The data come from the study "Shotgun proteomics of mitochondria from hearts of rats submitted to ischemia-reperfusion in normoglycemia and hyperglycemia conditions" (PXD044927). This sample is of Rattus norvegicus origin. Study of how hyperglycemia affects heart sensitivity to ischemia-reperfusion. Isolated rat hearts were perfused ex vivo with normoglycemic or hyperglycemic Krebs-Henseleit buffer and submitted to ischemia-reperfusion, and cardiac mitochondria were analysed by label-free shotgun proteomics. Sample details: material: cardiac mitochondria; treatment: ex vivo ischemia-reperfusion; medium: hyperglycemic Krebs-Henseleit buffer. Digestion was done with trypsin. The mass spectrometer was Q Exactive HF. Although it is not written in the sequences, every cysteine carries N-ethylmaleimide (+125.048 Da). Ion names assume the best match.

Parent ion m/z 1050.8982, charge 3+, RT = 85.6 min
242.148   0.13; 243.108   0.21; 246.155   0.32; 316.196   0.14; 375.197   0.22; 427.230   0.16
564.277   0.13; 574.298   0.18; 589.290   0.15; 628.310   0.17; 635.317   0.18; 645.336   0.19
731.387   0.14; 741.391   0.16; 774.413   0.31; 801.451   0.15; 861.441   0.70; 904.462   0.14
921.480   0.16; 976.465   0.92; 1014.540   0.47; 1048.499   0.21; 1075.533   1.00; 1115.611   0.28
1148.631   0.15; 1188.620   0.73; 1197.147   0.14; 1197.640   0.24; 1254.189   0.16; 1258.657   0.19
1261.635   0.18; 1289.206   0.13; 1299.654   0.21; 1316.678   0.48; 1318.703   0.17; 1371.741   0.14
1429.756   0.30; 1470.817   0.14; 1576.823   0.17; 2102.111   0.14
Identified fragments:
246.16 → y2 +AR
375.20 → y3 +E
589.29 → y5 +VD
774.41 → y7 +GK
861.44 → y8 +S
976.47 → y9 +D
1075.53 → y10 +V
1188.62 → y11 +L
1316.68 → y12 +Q
1429.76 → y13 +L
1576.82 → y14 +F
2102.11 → y19
1115.61 → y20++ +K
1197.15 → y21++ +Y
1289.21 → y23++ +AL
427.23 → b4
574.30 → b5 +F
645.34 → b6 +A
921.48 → b8 +LY
731.39 → b13++
1299.65 → y12-NH3
628.31 → b6-NH3
741.39 → b7-NH3
904.46 → b8-NH3
242.15 → internal-LQ
243.11 → internal-NQ
1197.64 → y21++ isotope
Call: LANQFALYKPVTDLFLQLVDSGKVDEAR (very strong, 99%)
PTMs: none | Calculated monoisotopic mass: 3149.6761 Da | Bond coverage: 18 of 27 | Protein: Leucine-rich PPR motif-containing protein, mitochondrial (Lrpprc, Q5SGE0) | Residues: 1242-1269 | Species: Rattus norvegicus | Measured neutral mass: 3149.673 Da